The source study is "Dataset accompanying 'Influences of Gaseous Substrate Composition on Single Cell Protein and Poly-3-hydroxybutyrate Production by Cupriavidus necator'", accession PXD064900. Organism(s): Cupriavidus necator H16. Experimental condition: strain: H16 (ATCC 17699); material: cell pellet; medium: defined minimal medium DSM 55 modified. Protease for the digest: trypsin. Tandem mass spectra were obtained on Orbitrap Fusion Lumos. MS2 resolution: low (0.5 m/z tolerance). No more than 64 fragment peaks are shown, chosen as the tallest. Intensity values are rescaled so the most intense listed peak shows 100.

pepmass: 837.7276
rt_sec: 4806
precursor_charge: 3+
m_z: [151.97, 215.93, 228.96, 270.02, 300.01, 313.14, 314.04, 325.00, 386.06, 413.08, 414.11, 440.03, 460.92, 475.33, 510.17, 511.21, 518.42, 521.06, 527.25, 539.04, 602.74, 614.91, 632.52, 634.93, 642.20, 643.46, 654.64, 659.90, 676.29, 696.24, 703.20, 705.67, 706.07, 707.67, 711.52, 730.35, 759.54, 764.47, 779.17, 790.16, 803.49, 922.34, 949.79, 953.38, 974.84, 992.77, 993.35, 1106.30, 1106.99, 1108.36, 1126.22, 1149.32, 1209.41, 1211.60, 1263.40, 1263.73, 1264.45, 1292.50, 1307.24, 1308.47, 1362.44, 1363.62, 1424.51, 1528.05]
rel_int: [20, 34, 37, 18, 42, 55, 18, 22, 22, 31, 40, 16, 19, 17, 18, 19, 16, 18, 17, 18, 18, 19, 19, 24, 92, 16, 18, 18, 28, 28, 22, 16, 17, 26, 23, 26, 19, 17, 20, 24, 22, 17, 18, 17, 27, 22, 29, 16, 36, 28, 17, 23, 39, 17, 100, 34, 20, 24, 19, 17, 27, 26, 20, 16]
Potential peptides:
1. NNANLSTGGSATDVTDDVHPDIAAR (prob. 99%)
Modifications: none
Molecular formula: C101H163N33O42
Calculated monoisotopic mass: 2510.1633 Da
Error: -0.9 ppm
Explained intensity: 38%
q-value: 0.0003
Protein match: Cyanophycin synthetase (cphA, Q0KDK0)
Species: Cupriavidus necator
Order taken from the database: T7-T12, D17-V18, P20-D21, I22-R25
Fragment ions: 215.93 y4++; 642.20 y6+; 779.17 y7+; 993.35 y9+; 1108.36 y10+; 1209.41 y11+; 654.64 y12++; 475.33 y13+++; 949.79 y19++; 992.77 y20++; 1106.99 y22++; 228.96 b2+; 300.01 b3+; 414.11 b4+; 413.08 y4-NH3+; 703.20 y13-H2O++; 510.17 b5-NH3+; 974.84 b20-H2O++; 386.06 a4+; 527.25 b5+ or y5-H2O+